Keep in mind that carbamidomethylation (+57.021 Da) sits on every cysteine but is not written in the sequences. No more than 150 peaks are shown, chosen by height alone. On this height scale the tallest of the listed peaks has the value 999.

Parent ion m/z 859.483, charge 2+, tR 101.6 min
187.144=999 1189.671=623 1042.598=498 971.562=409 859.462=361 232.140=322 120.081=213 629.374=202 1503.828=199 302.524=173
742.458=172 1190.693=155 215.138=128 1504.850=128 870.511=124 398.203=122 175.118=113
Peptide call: TIGGSLFATQLGQVIGR [0.99]
Elemental formula: C76H128N22O23
Monoisotopic mass: 1716.9523 Da
Share of listed intensity explained: 83%
Matched peaks: 187.144 a2, 1189.671 y11, 1042.598 y10, 971.562 y9, 232.140 y2, 120.081 immonium F, 629.374 y6, 1503.828 y15, 742.458 y7, 215.138 b2, 870.511 y8, 398.203 b5-H2O, 175.118 y1

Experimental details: Taxonomy: Microbacterium sp. LEw-1055. Sample conditions: strain: Viu22. The protease here was trypsin. Data were collected on Q Exactive HF.